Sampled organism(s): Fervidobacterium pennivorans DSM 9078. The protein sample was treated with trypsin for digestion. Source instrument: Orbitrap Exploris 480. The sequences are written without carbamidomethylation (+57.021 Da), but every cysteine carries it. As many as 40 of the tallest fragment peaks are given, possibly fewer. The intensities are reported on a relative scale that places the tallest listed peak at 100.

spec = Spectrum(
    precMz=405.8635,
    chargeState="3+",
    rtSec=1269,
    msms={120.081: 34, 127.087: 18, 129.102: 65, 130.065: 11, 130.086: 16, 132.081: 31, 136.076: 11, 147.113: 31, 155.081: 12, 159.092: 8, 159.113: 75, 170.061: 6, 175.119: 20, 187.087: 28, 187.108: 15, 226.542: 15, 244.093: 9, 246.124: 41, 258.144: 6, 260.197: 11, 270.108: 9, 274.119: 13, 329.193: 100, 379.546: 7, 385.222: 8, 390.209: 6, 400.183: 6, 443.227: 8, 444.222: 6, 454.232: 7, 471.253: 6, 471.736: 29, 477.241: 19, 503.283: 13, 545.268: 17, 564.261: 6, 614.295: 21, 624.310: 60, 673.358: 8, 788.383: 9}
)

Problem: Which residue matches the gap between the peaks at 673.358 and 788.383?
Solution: Gap: 115.025 | Match: aspartate (D) | Residue mass: 115.027

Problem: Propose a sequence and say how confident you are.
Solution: SWGPDKTDPGR
ID confidence: 99%

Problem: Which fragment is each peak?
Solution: 329.193 [y3]; 246.124 [a2]; 471.736 [y9++]; 175.119 [y1]; 545.268 [y5]; 274.119 [b2]; 788.383 [y7]; 270.108 [internal-GPD]; 443.227 [y8++]; 159.092 [imm. W]; 673.358 [y6]; 400.183 [precursor-NH3+++]; 444.222 [y4]

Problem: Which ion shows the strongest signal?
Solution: At m/z 329.193 the ion is y3, which denotes the last 3 residues (PGR), charge 1+.

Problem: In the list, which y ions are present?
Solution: y1, y3, y4, y5, y6, y7, y8 and y9.